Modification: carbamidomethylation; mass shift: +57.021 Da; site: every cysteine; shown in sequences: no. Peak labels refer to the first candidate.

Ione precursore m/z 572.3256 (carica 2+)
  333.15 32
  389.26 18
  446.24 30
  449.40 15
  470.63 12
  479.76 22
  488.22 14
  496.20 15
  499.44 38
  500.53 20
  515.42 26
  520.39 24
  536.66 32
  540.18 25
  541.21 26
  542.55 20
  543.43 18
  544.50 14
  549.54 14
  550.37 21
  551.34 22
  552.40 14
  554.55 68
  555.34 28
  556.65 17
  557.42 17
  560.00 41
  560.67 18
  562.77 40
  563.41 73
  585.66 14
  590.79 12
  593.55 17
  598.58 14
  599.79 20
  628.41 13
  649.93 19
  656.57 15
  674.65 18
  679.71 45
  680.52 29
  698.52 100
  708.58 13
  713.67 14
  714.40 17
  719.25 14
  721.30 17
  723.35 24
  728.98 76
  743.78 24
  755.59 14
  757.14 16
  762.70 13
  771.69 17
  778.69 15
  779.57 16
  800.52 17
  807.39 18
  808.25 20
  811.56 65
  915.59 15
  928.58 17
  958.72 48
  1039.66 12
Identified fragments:
  698.52 y6
  563.41 p-H2O++
  811.56 y7
  958.72 y8
  333.15 b3
  446.24 b4
  389.26 y3
  488.22 y4
Candidate: NAM[+15.9949]LPIVLEK - confident, 99%
Modified residues: oxidation on M3 | Chemical formula: C51H90N12O15S | Intensity explained: 24% | Bond coverage: 5 of 9 | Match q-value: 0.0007

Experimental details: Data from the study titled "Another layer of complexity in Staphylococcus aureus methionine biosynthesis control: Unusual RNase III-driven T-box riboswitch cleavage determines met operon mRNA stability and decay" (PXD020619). The sample under study is from Staphylococcus aureus subsp. aureus str. Newman. The sample: strain: Newman; material: cells; medium: chemically defined medium without methionine; treatment: methionine addition after methionine deprivation; dose: 10 mM methionine; time: 60 min after methionine addition; method: Orbitrap Elite, label-free. Digestion protease: trypsin. MS/MS fragmentation: CID. Expect fragment mass errors of up to 0.5 m/z.